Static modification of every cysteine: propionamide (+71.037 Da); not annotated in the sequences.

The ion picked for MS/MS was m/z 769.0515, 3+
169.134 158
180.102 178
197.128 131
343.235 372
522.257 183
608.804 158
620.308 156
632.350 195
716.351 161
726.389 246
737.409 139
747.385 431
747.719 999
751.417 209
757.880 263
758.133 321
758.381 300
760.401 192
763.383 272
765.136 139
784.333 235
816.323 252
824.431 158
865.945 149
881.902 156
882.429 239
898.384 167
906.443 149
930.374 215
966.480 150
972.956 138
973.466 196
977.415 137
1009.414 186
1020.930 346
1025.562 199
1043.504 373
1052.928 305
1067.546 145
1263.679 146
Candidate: LM[+15.9949]LHM[+15.9949]HVDRDPQEQVTPVK
Chance of being right: 0.90
Modifications: oxidation on M2 and oxidation on M5 | Molecular formula: C98H161N29O31S2 | Theoretical neutral mass: 2304.1355 Da | Error: -1.2 ppm | Backbone bonds with an ion: 5 of 18 | Source protein: Inositol 1,4,5-trisphosphate-gated calcium channel ITPR1 (ITPR1, Q14643) | Position in protein: 785-803 | Taxon: Homo sapiens | Precursor neutral mass: 2304.133 Da | Stretches of unproven order: L1-L3, H4-M5, H6-D10, P11-Q14, V15-T16, P17-K19
Annotated peaks: b2-CH4SO 197.128 | y3 343.235 | y13-NH3^2+ 747.385 | precursor-CH4SO^3+ 747.719 | precursor-NH3^3+ 763.383 | y14^2+ 824.431 | b14^2+ 881.902 | y16^2+ 966.480 | b16-H2O^2+ 972.956 | b16-NH3^2+ 973.466 | y9 1025.562

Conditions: Organism(s): Homo sapiens. Recorded for this sample: material: anti-Flag immunoprecipitate from whole-cell lysate; extract: Flag affinity pull-down, SDS-PAGE gel bands. Digestion: trypsin. Instrument: Q Exactive HF; fragmentation: HCD.